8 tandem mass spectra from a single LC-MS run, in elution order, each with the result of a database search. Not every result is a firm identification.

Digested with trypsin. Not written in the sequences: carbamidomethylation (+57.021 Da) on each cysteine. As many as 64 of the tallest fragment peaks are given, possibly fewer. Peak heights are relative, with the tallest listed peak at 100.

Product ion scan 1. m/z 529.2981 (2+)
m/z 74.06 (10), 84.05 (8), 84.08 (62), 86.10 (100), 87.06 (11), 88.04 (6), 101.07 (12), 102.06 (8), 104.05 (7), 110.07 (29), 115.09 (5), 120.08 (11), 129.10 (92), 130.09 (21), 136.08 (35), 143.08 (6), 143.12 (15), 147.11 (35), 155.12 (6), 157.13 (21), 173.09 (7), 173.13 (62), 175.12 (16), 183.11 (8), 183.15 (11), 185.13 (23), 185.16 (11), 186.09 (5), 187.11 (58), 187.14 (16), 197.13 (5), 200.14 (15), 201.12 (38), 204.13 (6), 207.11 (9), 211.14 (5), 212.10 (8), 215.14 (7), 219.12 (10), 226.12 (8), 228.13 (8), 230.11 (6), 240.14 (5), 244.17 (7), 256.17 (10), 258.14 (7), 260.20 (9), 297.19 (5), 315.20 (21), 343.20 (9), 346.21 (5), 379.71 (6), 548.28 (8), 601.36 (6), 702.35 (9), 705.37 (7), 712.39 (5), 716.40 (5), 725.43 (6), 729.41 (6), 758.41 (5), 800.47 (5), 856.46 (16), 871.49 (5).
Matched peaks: 74.06 a1 | 84.08 imm. K-NH3 | 86.10 imm. L/I | 87.06 imm. N | 104.05 imm. M | 110.07 imm. H | 129.10 y1-H2O | 130.09 y1-NH3 | 147.11 y1 | 173.13 a2 | 183.11 b2-H2O | 201.12 b2 | 260.20 y2 | 725.43 y6 | 856.46 y7
Suggested sequence: TVMTIHNLK via the M+1 peak, 95%
Mods: none
Theoretical neutral mass: 1055.5798 Da
Share of listed intensity explained: 50%
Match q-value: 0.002

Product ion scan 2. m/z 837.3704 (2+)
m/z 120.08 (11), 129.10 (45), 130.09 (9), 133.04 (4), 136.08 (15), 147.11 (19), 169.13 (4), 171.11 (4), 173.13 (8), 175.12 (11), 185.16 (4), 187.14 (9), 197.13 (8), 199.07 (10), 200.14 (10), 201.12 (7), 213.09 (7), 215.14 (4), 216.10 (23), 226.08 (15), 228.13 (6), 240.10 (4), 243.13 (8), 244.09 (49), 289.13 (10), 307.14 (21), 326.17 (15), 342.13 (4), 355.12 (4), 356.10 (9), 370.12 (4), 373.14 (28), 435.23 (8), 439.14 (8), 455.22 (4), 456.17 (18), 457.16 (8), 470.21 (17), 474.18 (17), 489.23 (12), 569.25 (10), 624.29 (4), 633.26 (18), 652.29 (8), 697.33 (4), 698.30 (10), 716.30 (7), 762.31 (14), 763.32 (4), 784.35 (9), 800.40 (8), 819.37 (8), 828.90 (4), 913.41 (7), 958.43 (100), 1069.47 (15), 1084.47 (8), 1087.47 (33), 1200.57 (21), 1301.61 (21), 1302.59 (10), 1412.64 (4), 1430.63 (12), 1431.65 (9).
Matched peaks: no ion series assigned
Suggested sequence: unknown

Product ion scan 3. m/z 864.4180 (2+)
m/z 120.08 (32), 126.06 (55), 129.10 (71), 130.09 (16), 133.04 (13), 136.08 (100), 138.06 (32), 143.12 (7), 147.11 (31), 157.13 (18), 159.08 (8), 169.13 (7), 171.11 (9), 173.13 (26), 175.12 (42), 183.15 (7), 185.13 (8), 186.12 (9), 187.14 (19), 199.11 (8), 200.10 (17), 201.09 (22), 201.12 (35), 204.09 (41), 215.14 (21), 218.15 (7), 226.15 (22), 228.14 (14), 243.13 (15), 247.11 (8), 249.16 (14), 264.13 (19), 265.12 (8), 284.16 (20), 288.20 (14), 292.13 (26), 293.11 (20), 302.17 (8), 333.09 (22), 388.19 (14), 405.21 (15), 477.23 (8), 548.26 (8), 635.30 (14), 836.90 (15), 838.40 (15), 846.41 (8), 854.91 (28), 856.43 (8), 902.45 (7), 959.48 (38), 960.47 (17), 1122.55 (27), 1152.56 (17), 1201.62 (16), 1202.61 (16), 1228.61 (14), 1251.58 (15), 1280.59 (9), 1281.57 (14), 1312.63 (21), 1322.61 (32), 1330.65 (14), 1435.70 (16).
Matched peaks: 136.08 imm. Y | 175.12 y1 | 264.13 a2 | 288.20 y2 | 292.13 b2 | 388.19 b3-NH3 | 405.21 b3 | 477.23 int YIAE | 854.91 p-H2O²⁺ | 902.45 y7 | 959.48 y8 | 1122.55 y9 | 1251.58 y10 | 1322.61 y11 | 1435.70 y12
Suggested sequence: QYIAEYGQDLEEIR via the M+1 peak, 98%
Mods: none
Theoretical neutral mass: 1725.8210 Da
Share of listed intensity explained: 31%
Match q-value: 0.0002

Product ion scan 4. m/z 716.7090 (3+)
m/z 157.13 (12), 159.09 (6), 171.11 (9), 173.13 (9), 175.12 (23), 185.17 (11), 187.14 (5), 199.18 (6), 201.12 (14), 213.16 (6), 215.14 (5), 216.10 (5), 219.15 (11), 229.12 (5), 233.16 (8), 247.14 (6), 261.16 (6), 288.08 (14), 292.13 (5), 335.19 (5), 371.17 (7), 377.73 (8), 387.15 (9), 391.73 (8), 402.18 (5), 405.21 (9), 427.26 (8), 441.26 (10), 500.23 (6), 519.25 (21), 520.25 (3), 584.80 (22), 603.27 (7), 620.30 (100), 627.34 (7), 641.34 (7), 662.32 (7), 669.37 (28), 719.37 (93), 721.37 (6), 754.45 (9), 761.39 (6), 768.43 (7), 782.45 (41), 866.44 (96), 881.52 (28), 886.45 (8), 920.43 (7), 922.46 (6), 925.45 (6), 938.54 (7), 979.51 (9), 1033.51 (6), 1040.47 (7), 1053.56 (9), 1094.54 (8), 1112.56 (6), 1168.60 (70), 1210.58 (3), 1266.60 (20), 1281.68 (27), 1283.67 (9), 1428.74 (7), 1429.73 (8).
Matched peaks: 171.11 b2 | 173.13 int VT-CO | 175.12 y1 | 185.17 int LV-CO | 201.12 int VT | 213.16 int LV | 216.10 int TN | 219.15 int FV-CO | 229.12 int DL | 233.16 int LF-CO | 247.14 int FV | 261.16 int LF | 288.08 int GDD | 335.19 b6²⁺ | 387.15 int VGDD | 391.73 b7²⁺ | 405.21 y3 | 441.26 b8²⁺ | 519.25 y4 | 584.80 b11²⁺ | 603.27 y5-NH3 | 620.30 y5 | 641.34 b12²⁺ | 669.37 b6 | 719.37 y6 | 754.45 a7 | 782.45 b7 | 866.44 y7 | 881.52 b8 | 938.54 b9 | 979.51 y8 | 1053.56 b10 | 1094.54 y9 | 1168.60 b11 | 1266.60 y11 | 1281.68 b12 | 1428.74 b13 | 1429.73 b13 isotope
Suggested sequence: LGDRVQLVGDDLFVTNTER via the M+1 peak, 99%
Mods: none
Theoretical neutral mass: 2146.1018 Da
Share of listed intensity explained: 82%
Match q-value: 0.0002

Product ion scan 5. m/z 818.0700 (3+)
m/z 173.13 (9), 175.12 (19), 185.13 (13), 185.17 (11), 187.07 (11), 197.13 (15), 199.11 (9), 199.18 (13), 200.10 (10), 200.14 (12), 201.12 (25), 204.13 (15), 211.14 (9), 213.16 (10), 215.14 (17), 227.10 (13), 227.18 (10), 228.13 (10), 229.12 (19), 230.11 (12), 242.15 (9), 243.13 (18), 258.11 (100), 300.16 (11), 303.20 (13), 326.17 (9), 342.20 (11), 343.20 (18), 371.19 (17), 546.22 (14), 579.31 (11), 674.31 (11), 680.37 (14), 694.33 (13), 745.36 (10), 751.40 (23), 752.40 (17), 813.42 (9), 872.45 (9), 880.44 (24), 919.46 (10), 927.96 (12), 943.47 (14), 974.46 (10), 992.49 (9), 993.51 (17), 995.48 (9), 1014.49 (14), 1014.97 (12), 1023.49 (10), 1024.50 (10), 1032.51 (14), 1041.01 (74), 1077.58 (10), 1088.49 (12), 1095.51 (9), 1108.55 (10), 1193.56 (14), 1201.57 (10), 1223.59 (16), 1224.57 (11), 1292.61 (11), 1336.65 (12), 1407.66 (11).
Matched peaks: 185.13 int AL | 187.07 int GE | 199.11 int PE-CO | 200.14 int KA | 201.12 int LD-CO | 204.13 y2 | 211.14 int LP | 215.14 int EL-CO | 227.10 int PE | 229.12 int LD | 230.11 a3 | 243.13 int EL | 258.11 b3 | 300.16 int GEL | 303.20 y3 | 343.20 a4 | 371.19 b4 | 546.22 int PEGFD | 579.31 y5 | 674.31 int PEGFDK | 680.37 y6 | 751.40 y7 | 880.44 y8 | 919.46 y17-NH3²⁺ | 927.96 y17²⁺ | 992.49 y18²⁺ | 993.51 y9 | 1032.51 y19-NH3²⁺ | 1041.01 y19²⁺ | 1108.55 y10 | 1223.59 y11 | 1336.65 y12
Suggested sequence: AGELPEGFDKALDDLEATFEVGK via the M+1 peak, 99%
Mods: none
Theoretical neutral mass: 2450.1853 Da
Share of listed intensity explained: 62%
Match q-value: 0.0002

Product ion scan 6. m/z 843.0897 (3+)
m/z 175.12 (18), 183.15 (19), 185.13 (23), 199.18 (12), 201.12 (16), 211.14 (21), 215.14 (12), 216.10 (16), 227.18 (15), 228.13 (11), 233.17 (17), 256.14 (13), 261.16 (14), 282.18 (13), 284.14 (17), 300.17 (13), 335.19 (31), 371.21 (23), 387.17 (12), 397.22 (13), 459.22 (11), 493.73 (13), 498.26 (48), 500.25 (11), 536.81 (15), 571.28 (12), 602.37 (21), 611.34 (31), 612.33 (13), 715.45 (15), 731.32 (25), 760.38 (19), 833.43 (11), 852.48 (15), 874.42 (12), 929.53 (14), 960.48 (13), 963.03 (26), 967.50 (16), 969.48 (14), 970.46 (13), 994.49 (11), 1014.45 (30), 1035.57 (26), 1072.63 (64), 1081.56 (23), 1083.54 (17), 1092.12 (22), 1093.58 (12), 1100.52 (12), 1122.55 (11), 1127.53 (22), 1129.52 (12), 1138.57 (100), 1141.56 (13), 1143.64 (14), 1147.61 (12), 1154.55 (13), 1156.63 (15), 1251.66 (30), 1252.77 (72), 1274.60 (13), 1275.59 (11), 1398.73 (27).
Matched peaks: 185.13 b2 | 335.19 y3 | 371.21 b3 | 387.17 int AWE | 397.22 int PWL | 498.26 y4 | 500.25 b4 | 571.28 b5 | 611.34 y5 | 731.32 b6 | 852.48 y7 | 967.50 y8 | 969.48 y16-NH3²⁺ | 1014.45 b8 | 1081.56 y9 | 1127.53 b9 | 1138.57 y10 | 1251.66 y11 | 1274.60 b10 | 1398.73 y12
Suggested sequence: IAWEACPWLFLGNDQIIYSTK via the M+2 peak, 99%
Mods: only the fixed ones
Theoretical neutral mass: 2524.2461 Da
Share of listed intensity explained: 40%
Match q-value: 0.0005

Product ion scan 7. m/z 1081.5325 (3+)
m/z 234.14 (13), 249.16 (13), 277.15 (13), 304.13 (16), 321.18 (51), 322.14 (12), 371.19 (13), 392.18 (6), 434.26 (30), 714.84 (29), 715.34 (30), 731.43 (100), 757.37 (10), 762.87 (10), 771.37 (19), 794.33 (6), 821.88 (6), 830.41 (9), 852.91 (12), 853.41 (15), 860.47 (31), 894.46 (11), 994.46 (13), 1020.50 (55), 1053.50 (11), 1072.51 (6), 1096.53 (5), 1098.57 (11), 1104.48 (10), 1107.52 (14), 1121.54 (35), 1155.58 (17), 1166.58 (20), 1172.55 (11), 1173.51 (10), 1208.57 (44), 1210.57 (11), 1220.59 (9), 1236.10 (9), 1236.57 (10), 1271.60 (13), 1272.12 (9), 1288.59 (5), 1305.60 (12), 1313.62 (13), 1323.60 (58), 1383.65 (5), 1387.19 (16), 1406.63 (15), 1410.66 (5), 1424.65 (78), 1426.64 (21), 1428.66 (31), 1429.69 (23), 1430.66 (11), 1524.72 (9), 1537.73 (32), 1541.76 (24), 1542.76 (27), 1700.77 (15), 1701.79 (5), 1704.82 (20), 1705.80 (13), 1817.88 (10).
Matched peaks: 234.14 y2 | 249.16 int YL-CO | 277.15 int YL | 304.13 b3-H2O | 321.18 y3 | 322.14 b3 | 392.18 int YLD | 434.26 y4 | 714.84 b12²⁺ | 731.43 y7 | 762.87 b13-NH3²⁺ | 771.37 b13²⁺ | 794.33 b7-NH3 | 852.91 b14²⁺ | 853.41 b14²⁺ isotope | 860.47 y8 | 1020.50 y9 | 1053.50 b9 | 1121.54 y10 | 1166.58 b10 | 1208.57 y11 | 1305.60 y12-H2O | 1323.60 y12 | 1406.63 y13-H2O | 1410.66 b12-H2O | 1424.65 y13 | 1428.66 b12 | 1524.72 b13-NH3 | 1537.73 y14 | 1541.76 b13 | 1542.76 b13 isotope | 1704.82 b14
Suggested sequence: GTYLDNFKNLFDLYITDSTCEPSLLSSK via the M+1 peak, 99%
Mods: only the fixed ones
Theoretical neutral mass: 3240.5537 Da
Share of listed intensity explained: 69%
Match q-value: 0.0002

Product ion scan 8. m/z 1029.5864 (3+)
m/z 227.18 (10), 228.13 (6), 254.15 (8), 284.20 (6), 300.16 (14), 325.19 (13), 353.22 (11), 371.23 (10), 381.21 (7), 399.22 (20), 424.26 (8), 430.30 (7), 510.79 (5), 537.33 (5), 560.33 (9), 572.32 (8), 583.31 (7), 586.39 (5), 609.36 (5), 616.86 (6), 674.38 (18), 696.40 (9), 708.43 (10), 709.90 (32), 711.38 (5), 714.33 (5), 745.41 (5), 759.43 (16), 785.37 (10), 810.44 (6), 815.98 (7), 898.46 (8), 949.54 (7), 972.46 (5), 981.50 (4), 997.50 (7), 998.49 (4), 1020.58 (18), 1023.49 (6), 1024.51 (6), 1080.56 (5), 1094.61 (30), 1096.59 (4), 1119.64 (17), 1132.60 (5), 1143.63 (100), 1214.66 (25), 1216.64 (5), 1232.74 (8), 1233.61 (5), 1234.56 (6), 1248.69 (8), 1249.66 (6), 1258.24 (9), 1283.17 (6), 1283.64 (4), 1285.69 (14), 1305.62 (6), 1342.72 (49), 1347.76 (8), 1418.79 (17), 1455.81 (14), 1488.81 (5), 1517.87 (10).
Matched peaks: 227.18 int IL | 228.13 int GVA | 254.15 int GVP | 284.20 int AVI | 300.16 b3 | 325.19 int PGVA | 371.23 a4 | 381.21 b4-H2O | 399.22 b4 | 424.26 int PGVAV | 430.30 y4 | 572.32 y11²⁺ | 583.31 int PLVTGD | 586.39 y6 | 609.36 b6 | 708.43 b7 | 1094.61 b11 | 1143.63 y11 | 1214.66 y12 | 1248.69 b13 | 1285.69 y13 | 1342.72 y14 | 1347.76 b14 | 1418.79 b15 | 1455.81 y15 | 1517.87 b16
Suggested sequence: ELGVPLVTGDIPGVAVILGAAPTTEEGVALVK via the M+1 peak, 98%
Mods: none
Theoretical neutral mass: 3084.7322 Da
Share of listed intensity explained: 58%
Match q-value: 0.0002